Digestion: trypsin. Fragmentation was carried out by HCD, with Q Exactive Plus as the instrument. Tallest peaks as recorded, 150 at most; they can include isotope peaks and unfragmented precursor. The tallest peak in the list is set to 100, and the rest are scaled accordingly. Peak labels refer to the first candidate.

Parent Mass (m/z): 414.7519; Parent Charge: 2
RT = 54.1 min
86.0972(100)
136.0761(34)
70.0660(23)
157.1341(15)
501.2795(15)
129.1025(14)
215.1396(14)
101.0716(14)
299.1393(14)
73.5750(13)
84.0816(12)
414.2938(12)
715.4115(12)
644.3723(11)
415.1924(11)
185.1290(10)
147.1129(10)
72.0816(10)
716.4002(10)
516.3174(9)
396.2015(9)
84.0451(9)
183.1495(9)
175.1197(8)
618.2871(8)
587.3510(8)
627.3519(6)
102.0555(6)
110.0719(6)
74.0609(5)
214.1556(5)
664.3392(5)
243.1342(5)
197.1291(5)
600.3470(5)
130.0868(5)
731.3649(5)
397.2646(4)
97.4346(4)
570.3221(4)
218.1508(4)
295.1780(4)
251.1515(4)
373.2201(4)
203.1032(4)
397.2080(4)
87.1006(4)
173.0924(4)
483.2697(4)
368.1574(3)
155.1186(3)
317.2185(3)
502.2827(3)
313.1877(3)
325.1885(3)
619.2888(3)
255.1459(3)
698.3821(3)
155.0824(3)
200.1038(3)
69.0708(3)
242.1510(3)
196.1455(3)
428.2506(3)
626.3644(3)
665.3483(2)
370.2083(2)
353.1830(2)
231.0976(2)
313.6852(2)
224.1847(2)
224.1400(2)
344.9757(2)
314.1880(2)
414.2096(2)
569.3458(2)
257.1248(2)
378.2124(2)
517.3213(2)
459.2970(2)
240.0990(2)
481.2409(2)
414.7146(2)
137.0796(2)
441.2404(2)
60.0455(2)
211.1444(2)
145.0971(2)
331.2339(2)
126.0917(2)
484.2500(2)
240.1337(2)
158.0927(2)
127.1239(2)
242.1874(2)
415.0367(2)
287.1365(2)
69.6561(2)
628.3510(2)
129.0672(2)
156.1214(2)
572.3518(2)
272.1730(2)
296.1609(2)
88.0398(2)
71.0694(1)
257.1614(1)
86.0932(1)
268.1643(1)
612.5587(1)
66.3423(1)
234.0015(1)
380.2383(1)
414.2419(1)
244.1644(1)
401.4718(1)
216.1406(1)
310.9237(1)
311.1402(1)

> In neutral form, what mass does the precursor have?
827.489 Da, i.e. (m/z − 1.00728) × 2.

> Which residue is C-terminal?
K, lysine.

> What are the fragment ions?
147.1129 (y1) | 218.1508 (y2) | 331.2339 (y3) | 459.2970 (y4) | 587.3510 (y5) | 715.4115 (y6) | 242.1510 (b2) | 370.2083 (b3) | 129.1025 (y1-H2O) | 130.0868 (y1-NH3) | 570.3221 (y5-NH3) | 698.3821 (y6-NH3) | 224.1400 (b2-H2O) | 353.1830 (b3-NH3) | 481.2409 (b4-NH3) | 214.1556 (a2) | 313.1877 (int QLA) | 84.0451 (imm. Q-NH3) | 84.0816 (imm. K-NH3) | 86.0972 (imm. L/I) | 101.0716 (imm. Q) | 87.1006 (imm. L/I M+1)

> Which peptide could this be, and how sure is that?
IQQQLAK 0.95

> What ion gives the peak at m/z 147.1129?
m/z 147.1129 corresponds to y1, i.e. the last residue (K), charge 1+.

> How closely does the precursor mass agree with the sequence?
theoretical_mz=414.7505; error=+3.3 ppm.

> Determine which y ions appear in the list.
y1, y2, y3, y4, y5 and y6.